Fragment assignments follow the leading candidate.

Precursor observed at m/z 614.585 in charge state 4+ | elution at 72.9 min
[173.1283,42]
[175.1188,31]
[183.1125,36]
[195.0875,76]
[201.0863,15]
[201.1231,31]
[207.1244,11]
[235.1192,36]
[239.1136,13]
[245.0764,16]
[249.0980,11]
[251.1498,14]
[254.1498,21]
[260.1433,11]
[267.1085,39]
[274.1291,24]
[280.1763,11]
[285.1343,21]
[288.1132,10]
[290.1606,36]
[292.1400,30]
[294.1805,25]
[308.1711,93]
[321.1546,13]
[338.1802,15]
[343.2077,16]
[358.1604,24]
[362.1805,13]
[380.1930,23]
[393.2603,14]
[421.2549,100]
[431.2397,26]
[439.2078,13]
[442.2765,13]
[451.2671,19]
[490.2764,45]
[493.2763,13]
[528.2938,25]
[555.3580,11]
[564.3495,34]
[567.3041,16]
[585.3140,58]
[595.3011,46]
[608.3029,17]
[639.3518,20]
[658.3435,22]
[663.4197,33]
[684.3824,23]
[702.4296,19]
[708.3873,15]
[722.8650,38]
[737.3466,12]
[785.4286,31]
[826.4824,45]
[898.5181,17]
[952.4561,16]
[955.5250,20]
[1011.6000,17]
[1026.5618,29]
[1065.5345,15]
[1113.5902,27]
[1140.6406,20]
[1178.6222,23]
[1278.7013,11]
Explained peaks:
y2 +FK	294.18
y3 +H	431.24
y4 +P	528.29
y5 +G	585.31
y6 +V	684.38
y7 +T	785.43
y8 +L	898.52
y9 +I	1011.60
y10 +E	1140.64
y11^2 +H	639.35
b2 +HG	195.09
b3 +I	308.17
b4 +I	421.25
b5 +C(+71.04)	595.30
b6 +I	708.39
b8 +ED	952.46
b9 +L	1065.53
b10 +I	1178.62
b11^2 +H	658.34
b12^2 +E	722.87
b3-H2O	290.16
a3	280.18
a4	393.26
a5	567.30
int. TV-CO	173.13
int. TV-H2O	183.11
int. TV	201.12
int. PH-CO	207.12
int. PH	235.12
int. HE-CO	239.11
int. ED	245.08
int. HE-H2O	249.10
int. IH	251.15
int. VGP	254.15
int. HE	267.11
int. HF	285.13
int. GPH	292.14
int. IED	358.16
int. IHE-H2O	362.18
int. IHE	380.19
int. GPHF	439.21
int. LIHE	493.28
ID: HGIIC(+71.04)IEDLIHEILTVGPHFK (good, 90%)
Modified residues: propionamide on C5; Formula: C113H179N29O30S; Theoretical neutral mass: 2454.3093 Da; Explained intensity: 72%; Neutral mass: 2454.311 Da; Order not shown by the fragments: H1-G2, E7-D8, F20-K21

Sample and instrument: The protease here was trypsin. The technique used to fragment the peptides was HCD.